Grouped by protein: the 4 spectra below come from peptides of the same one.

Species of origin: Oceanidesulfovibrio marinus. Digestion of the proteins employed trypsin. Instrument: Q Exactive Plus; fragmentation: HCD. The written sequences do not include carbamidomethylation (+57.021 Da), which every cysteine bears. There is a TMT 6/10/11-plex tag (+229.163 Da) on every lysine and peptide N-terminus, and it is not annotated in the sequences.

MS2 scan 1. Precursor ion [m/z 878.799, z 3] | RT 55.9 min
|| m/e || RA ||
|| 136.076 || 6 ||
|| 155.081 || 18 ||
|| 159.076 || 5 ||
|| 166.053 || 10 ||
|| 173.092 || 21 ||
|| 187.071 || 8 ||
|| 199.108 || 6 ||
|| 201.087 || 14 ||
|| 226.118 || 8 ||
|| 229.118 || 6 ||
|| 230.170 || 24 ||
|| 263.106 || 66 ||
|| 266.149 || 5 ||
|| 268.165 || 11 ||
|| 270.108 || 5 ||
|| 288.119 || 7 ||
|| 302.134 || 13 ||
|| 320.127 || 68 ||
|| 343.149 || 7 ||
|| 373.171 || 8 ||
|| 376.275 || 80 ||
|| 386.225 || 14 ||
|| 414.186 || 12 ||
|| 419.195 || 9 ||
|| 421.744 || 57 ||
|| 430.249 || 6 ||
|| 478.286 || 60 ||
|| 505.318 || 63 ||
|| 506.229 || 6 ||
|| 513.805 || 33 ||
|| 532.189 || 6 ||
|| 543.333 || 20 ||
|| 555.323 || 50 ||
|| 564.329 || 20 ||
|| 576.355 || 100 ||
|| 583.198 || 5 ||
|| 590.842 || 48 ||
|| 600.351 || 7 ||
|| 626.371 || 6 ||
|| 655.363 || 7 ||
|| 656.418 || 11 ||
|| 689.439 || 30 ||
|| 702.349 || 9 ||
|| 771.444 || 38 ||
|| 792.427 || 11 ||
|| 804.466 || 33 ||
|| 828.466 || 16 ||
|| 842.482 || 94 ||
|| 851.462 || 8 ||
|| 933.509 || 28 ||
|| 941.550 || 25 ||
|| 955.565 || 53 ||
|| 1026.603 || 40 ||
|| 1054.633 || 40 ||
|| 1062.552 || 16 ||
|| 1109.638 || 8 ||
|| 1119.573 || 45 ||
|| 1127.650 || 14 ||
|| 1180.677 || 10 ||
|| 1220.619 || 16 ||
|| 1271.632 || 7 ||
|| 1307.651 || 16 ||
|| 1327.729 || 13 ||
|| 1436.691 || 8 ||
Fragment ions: 155.08 -> internal AT-H2O; 159.08 -> internal TG; 173.09 -> internal AT; 187.07 -> internal DA; 201.09 -> internal AE; 229.12 -> internal LD; 230.17 -> cleaved tag; 270.11 -> internal AES-H2O; 288.12 -> internal AES; 302.13 -> internal TAE; 373.17 -> internal ATAE; 376.28 -> y1+; 430.25 -> b2+; 505.32 -> y2+; 543.33 -> b3+; 576.36 -> y3+; 656.42 -> b4+; 689.44 -> y4+; 771.44 -> b5+; 804.47 -> y5+; 842.48 -> b6+; 933.51 -> y6+; 955.57 -> b7+; 1026.60 -> b8+; 1062.55 -> y7+; 1109.64 -> b9-H2O+; 1119.57 -> y8+; 1127.65 -> b9+; 1180.68 -> b10-H2O+; 1220.62 -> y9+; 1307.65 -> y10+; 1327.73 -> b11+; 1436.69 -> y11+
Candidate peptides:
#1 EAILDAIATAESTGEEDIAEK, confident

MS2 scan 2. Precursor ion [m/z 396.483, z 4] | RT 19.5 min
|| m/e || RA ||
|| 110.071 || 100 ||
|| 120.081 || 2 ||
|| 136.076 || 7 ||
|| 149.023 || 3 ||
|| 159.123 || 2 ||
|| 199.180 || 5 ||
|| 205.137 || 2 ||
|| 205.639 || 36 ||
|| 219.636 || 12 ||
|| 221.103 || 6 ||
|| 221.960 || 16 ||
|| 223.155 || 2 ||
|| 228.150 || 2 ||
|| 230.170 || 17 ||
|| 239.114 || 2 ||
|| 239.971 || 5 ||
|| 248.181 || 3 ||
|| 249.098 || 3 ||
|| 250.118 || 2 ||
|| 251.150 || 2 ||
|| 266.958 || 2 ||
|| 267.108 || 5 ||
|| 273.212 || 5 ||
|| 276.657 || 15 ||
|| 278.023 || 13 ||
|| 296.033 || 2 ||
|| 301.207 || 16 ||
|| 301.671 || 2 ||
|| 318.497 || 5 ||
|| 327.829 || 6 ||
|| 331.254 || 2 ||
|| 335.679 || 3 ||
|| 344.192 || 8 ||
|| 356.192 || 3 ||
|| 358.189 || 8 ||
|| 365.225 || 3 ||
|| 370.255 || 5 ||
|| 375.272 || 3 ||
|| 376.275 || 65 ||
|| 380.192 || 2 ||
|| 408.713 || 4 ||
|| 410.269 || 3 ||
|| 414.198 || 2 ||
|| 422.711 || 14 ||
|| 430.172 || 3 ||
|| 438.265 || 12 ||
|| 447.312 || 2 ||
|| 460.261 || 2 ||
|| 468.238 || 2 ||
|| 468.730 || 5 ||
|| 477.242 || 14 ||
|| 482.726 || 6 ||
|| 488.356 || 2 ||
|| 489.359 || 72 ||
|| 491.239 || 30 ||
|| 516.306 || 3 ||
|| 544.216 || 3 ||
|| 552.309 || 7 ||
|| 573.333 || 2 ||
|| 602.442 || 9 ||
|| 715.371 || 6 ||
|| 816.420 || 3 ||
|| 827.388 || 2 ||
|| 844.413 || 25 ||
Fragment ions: 110.07 -> immonium H; 136.08 -> immonium Y; 219.64 -> b2++; 223.16 -> internal HI-CO; 230.17 -> cleaved tag; 239.11 -> internal EH-CO; 249.10 -> internal EH-H2O; 251.15 -> internal HI; 267.11 -> internal EH; 273.21 -> a1+; 276.66 -> b3++; 301.21 -> b1+; 327.83 -> b6+++; 358.19 -> b4++; 370.26 -> y4++; 376.28 -> y1+; 380.19 -> internal EHI; 410.27 -> a2+; 414.20 -> b5-NH3++; 422.71 -> b5++; 430.17 -> internal YEH; 438.27 -> b2+; 482.73 -> b6-NH3++; 489.36 -> y2+; 491.24 -> b6++; 516.31 -> y6++; 544.22 -> internal HNYE; 552.31 -> b3+; 573.33 -> y7++; 602.44 -> y3+; 715.37 -> b4+; 816.42 -> a5+; 827.39 -> b5-NH3+; 844.41 -> b5+
Candidate peptides:
#1 AHNYEHILK, confident

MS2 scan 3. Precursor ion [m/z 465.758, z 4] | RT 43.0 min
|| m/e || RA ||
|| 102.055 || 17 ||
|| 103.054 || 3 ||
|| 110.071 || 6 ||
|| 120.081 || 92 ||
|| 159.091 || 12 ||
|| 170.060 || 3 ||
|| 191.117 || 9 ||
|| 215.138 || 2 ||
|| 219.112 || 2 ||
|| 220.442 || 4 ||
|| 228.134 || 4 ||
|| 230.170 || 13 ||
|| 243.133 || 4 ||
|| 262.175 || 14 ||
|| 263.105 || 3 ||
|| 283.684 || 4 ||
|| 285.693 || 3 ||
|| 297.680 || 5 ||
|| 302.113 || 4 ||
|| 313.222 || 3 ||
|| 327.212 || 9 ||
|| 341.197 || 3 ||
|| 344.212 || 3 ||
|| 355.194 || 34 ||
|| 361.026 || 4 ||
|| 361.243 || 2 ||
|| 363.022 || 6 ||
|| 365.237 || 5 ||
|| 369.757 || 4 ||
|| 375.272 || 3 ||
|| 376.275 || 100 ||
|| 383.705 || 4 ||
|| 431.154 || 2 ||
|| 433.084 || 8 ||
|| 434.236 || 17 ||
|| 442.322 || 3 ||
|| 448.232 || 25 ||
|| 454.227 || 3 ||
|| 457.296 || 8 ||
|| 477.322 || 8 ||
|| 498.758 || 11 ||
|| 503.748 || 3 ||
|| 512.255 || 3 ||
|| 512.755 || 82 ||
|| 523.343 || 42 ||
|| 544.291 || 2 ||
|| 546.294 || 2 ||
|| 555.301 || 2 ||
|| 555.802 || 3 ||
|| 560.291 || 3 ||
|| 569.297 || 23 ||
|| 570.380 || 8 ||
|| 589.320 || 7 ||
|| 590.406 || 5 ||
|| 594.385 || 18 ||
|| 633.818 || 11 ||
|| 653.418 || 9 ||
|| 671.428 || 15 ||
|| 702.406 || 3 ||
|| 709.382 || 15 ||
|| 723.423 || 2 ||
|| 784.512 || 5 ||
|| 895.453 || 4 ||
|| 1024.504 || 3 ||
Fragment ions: 102.06 -> immonium E; 110.07 -> immonium H; 120.08 -> immonium F; 159.09 -> immonium W; 191.12 -> internal AF-CO; 215.14 -> internal EL-CO; 219.11 -> internal AF; 230.17 -> cleaved tag; 243.13 -> internal EL; 262.18 -> y2++; 297.68 -> b3++; 302.11 -> internal DW; 344.21 -> b1+; 355.19 -> b4++; 376.28 -> y1+; 431.15 -> internal DWE; 448.23 -> b5++; 457.30 -> b2+; 503.75 -> b6-H2O++; 512.76 -> b6++; 523.34 -> y2+; 560.29 -> b7-H2O++; 569.30 -> b7++; 594.39 -> y3+; 633.82 -> b8++; 709.38 -> b4+; 723.42 -> y4+; 895.45 -> b5+; 1024.50 -> b6+
Candidate peptides:
#1 NIHDWELEAFK, confident

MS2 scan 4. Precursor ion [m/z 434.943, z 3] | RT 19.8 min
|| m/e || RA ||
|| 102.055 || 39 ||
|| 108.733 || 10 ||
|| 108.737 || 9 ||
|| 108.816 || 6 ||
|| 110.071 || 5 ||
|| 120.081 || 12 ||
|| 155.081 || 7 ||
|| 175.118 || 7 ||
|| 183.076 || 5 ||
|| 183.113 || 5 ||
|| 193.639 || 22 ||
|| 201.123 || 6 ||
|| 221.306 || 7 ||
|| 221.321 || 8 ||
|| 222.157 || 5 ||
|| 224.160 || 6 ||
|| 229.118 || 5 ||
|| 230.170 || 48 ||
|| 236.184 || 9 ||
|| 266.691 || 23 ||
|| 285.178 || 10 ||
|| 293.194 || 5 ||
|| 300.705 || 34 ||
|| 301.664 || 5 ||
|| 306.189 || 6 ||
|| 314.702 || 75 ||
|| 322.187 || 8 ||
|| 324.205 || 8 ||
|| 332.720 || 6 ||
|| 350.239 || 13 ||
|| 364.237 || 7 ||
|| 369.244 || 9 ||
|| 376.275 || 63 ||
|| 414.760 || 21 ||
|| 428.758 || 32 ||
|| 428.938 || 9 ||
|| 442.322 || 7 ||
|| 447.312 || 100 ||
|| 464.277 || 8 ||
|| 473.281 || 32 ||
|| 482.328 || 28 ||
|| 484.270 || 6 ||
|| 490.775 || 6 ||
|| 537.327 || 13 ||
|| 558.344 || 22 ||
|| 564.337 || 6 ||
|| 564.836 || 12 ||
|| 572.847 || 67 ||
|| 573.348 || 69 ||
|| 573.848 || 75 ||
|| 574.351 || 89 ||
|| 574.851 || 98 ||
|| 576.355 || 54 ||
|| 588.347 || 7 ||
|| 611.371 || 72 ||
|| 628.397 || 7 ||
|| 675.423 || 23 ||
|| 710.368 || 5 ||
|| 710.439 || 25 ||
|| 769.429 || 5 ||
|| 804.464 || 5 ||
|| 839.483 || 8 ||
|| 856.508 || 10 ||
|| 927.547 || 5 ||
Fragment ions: 102.06 -> immonium E; 193.64 -> b1++; 201.12 -> internal EV-CO; 224.16 -> y2++; 229.12 -> internal EV; 230.17 -> cleaved tag; 306.19 -> b3-NH3++; 314.70 -> b3++; 364.24 -> b4++; 376.28 -> y1+; 428.76 -> b5++; 428.94 -> precursor-H2O+++; 447.31 -> y2+; 464.28 -> b6++; 482.33 -> b2-NH3+; 558.34 -> y3-H2O+; 576.36 -> y3+; 611.37 -> b3-NH3+; 628.40 -> b3+; 675.42 -> y4+; 710.44 -> b4-NH3+; 804.46 -> y5+; 839.48 -> b5-NH3+; 856.51 -> b5+; 927.55 -> b6+
Candidate peptides:
#1 RLEVEAK, confident

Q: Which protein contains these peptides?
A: Phosphoenolpyruvate synthase (DQK91_06945, A0A6P1ZK04).

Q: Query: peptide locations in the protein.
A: EAILDAIATAESTGEEDIAEK (265-285), RLEVEAK (461-467), NIHDWELEAFK (906-916), AHNYEHILK (1105-1113).

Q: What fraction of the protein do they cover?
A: The sequence coverage is 48 of 1201 residues, equal to 4%.